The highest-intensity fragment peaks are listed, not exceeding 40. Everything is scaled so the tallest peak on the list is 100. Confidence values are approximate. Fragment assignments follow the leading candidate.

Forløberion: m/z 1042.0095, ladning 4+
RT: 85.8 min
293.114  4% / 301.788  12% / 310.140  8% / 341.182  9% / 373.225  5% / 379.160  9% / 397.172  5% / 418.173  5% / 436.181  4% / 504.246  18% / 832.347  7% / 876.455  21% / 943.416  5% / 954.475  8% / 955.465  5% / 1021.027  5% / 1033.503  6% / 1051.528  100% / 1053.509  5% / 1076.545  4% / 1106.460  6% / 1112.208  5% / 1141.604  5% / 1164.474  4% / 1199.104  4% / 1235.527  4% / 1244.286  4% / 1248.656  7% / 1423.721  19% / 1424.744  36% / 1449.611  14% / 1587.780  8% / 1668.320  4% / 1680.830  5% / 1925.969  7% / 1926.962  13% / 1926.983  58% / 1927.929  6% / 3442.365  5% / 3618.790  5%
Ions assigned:
mz,ion
293.11,internal YE
310.14,internal PPD
341.18,internal PDK
379.16,b4
397.17,internal PPDS
418.17,b5-H2O
436.18,b5
504.25,internal PDKY
832.35,b9
954.48,y8
1051.53,y9
1926.98,y16
Peptide call: GSFSGPPDSPYAGGTYEVDIQIPDKYPFKPPAMYLMTK, low

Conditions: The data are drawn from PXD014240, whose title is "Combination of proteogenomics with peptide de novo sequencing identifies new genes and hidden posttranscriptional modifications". organism=Sordaria macrospora. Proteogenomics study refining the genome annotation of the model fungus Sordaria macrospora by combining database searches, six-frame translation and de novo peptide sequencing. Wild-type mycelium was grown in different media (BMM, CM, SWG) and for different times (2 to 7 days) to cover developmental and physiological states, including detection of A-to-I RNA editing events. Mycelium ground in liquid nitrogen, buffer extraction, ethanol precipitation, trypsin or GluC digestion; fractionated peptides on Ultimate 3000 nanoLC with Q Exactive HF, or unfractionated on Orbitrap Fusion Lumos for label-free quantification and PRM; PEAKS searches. Experimental condition: strain: R19027 (wild type); genotype: wild type; genome: PRJNA391581; material: mycelium; time: 7 days; medium: BMM liquid medium; method: trypsin digestion, pH 8. The sample was digested using trypsin.